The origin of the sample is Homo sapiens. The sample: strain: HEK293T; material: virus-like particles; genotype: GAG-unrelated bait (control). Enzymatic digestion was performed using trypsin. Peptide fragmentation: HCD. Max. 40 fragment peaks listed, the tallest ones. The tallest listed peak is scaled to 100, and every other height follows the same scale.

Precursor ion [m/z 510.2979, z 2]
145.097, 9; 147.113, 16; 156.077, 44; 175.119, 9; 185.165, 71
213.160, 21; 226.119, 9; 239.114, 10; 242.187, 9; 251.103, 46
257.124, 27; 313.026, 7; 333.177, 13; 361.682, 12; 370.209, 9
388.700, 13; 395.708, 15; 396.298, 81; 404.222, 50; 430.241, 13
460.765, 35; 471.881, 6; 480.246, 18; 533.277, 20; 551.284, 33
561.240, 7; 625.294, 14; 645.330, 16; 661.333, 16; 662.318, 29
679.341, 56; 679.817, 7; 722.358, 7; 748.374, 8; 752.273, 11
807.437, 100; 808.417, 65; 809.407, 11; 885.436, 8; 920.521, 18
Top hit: VLKQAFGEK
How sure: near certain
Modified residues: none
Formula: C47H78N12O13
Calculated mass: 1018.5811 Da
Error: +0.1 ppm
Intensity explained: 54%
Bond coverage: 7 of 8
Taxon: Homo sapiens
Measured neutral mass: 1018.581 Da
Residues whose order the peaks leave open: G7-E8
Peak annotations: 807.437 [y7] | 185.165 [a2] | 679.341 [y6] | 404.222 [y7²⁺] | 460.765 [y8²⁺] | 551.284 [y5] | 662.318 [y6-NH3] | 213.160 [b2] | 533.277 [y5-H2O] | 920.521 [y8] | 480.246 [y4] | 147.113 [y1] | 661.333 [y6-H2O] | 395.708 [y7-NH3²⁺] | 333.177 [y3] | 242.187 [int(LK)]